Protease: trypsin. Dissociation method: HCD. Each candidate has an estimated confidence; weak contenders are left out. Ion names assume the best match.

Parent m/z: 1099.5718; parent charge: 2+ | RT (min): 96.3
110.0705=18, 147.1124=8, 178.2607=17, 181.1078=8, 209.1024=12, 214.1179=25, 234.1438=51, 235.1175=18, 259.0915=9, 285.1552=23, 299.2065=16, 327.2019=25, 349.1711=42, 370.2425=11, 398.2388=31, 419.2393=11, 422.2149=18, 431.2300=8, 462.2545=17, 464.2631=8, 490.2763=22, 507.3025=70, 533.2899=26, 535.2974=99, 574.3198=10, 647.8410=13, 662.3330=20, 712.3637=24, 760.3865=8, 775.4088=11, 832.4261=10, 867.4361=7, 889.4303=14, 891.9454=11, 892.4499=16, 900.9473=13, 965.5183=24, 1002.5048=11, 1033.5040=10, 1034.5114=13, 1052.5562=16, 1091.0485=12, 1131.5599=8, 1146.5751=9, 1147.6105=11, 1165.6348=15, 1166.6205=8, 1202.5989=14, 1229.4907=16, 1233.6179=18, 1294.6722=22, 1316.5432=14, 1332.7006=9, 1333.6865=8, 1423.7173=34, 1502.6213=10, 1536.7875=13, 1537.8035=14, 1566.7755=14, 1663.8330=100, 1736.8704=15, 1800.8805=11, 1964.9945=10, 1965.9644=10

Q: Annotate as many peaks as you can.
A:
y(1) +K: 147.1124
y(2) +S: 234.1438
y(3) +D: 349.1711
y(4) +I: 462.2545
y(5) +A: 533.2899
y(6) +E: 662.3330
y(7) +I: 775.4088
y(9) +EE: 1033.5040
y(10) +I: 1146.5751
y(11) +S: 1233.6179
y(12) +V: 1332.7006
y(14) +SF: 1566.7755
y(15) +P: 1663.8330
y(15)++: 832.4261
y(16) +H: 1800.8805
y(16)++: 900.9473
b(3) +AAA: 214.1179
b(4) +I: 327.2019
b(5) +A: 398.2388
b(6) +H: 535.2974
b(10): 965.5183
b(11) +S: 1052.5562
b(12) +I: 1165.6348
b(13) +E: 1294.6722
b(13)++: 647.8410
b(14) +E: 1423.7173
b(14)++: 712.3637
b(15) +I: 1536.7875
b(17) +EA: 1736.8704
b(19) +ID: 1964.9945
y(16)-H2O++: 891.9454
y(16)-NH3++: 892.4499
b(12)-H2O: 1147.6105
b(12)-H2O++: 574.3198
a(4): 299.2065
a(5): 370.2425
a(6): 507.3025
precursor-NH3++: 1091.0485
internal AH-CO: 181.1078
internal AH: 209.1024
internal HP: 235.1175
internal EE: 259.0915
internal IAHP: 419.2393
internal PSFV: 431.2300
imm. H: 110.0705
y(9) isotope: 1034.5114
b(15) isotope: 1537.8035

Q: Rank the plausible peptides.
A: {"AAAIAHPSFVSIEEIEAIDSK": "99%"}